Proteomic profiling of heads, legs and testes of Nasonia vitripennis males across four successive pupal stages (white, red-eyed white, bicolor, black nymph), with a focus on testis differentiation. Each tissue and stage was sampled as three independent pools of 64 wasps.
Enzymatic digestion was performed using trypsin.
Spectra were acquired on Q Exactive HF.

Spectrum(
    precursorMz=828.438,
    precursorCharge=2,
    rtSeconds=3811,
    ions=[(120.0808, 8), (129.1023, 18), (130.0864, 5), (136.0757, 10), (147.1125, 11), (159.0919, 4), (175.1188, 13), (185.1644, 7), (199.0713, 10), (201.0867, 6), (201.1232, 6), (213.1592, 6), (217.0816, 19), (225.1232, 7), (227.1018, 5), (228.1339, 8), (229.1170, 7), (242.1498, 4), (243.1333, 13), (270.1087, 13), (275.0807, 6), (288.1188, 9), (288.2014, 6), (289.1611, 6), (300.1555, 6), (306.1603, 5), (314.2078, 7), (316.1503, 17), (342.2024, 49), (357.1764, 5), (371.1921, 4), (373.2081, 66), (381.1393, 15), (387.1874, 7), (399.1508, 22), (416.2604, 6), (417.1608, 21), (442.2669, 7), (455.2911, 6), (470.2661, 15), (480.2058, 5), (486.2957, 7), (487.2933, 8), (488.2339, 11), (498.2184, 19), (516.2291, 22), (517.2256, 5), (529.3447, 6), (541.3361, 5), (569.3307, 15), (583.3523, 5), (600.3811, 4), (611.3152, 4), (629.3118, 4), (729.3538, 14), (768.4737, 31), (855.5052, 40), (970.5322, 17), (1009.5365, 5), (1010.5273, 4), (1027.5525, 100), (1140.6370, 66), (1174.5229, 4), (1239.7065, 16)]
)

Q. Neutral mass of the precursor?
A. From (m/z − 1.00728) × 2 we get 1654.861 Da.

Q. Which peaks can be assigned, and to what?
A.
- 175.1188: y1 +R
- 288.2014: y2 +L
- 416.2604: y3 +Q
- 529.3447: y4 +L
- 600.3811: y5 +A
- 768.4737: y7 +PA
- 855.5052: y8 +S
- 970.5322: y9 +D
- 1027.5525: y10 +G
- 1140.6370: y11 +I
- 1239.7065: y12 +V
- 201.0867: b2 +EA
- 288.1188: b3 +S
- 417.1608: b4 +E
- 516.2291: b5 +V
- 629.3118: b6 +I
- 583.3523: y5-17
- 1009.5365: y10-18
- 1010.5273: y10-17
- 270.1087: b3-18
- 399.1508: b4-18
- 498.2184: b5-18
- 488.2339: a5
- 185.1644: VI-28 internal
- 199.0713: SE-18 internal
- 201.1232: EV-28 internal
- 213.1592: VI internal
- 217.0816: SE internal
- 229.1170: EV internal
- 242.1498: LQ internal
- 316.1503: SEV internal
- 342.2024: EVI internal
- 387.1874: ASEV internal

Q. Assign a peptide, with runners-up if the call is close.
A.
  EASEVIGDSPAALQLR - 90%

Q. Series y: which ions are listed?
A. y1, y2, y3, y4, y5, y7, y8, y9, y10, y11 and y12.

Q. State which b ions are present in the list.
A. b2, b3, b4, b5 and b6.